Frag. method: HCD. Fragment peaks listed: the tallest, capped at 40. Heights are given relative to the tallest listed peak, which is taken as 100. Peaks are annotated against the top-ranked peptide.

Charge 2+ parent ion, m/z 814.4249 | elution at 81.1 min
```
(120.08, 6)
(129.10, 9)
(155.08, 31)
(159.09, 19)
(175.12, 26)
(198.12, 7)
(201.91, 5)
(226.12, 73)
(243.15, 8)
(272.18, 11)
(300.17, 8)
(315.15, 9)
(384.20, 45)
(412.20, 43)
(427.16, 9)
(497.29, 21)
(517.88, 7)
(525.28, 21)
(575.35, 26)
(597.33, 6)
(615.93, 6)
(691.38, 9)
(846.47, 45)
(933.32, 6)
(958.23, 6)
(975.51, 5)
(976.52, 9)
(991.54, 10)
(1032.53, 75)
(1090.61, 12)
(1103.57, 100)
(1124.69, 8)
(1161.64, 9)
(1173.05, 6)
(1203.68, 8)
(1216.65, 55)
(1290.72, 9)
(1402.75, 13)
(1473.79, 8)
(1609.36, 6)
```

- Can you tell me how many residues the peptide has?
  Number of residues: 16.

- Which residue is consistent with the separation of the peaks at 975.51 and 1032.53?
  The match is glycine (G): gap 57.02, residue mass 57.02.

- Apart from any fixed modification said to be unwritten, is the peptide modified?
  None to report.

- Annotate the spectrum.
  175.12 y1, 575.35 y5, 846.47 y8, 975.51 y9, 1032.53 y10, 1103.57 y11, 1216.65 y12, 155.08 b2, 226.12 b3, 412.20 b4, 525.28 b5, 198.12 a3, 384.20 a4, 497.29 a5, 272.18 WL-CO internal, 300.17 WL internal, 315.15 GAW internal, 159.09 immonium W

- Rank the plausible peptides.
  PGAWLAGEGVDVTSLR
Conf.: 0.99

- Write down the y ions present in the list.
  y1, y5, y8, y9, y10, y11 and y12.

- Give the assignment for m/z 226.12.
  The peak at m/z 226.12 is assigned to b3, which represents the first 3 residues (PGA), charge 1+.

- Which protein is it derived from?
  Perforin-1 (PRF1, P14222), residues 39 to 54.